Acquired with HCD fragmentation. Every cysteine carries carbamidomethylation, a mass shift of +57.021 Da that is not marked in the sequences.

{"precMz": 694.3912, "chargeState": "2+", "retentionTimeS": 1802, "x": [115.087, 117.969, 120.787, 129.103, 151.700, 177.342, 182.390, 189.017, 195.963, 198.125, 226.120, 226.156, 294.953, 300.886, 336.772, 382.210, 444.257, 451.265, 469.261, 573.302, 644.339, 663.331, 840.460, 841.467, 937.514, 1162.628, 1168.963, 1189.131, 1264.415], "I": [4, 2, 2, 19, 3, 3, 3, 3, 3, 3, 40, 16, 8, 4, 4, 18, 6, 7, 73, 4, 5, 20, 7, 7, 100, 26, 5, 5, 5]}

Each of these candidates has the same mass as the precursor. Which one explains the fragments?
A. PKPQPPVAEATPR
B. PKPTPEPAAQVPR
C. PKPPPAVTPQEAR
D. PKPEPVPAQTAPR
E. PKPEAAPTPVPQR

Candidate A, PKPQPPVAEATPR. b and y ion matches: 9 for A, 2 for B, 2 for C, 3 for D and 2 for E.

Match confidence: confident
Ions assigned:
ion	m/z
y(4)	444.257
y(5)	573.302
y(6)	644.339
y(8)	840.460
y(9)	937.514
y(9)++	469.261
y(11)	1162.628
b(2)	226.156
b(4)	451.265
internal PQ-CO	198.125
internal PQ	226.120
y(8) M+1	841.467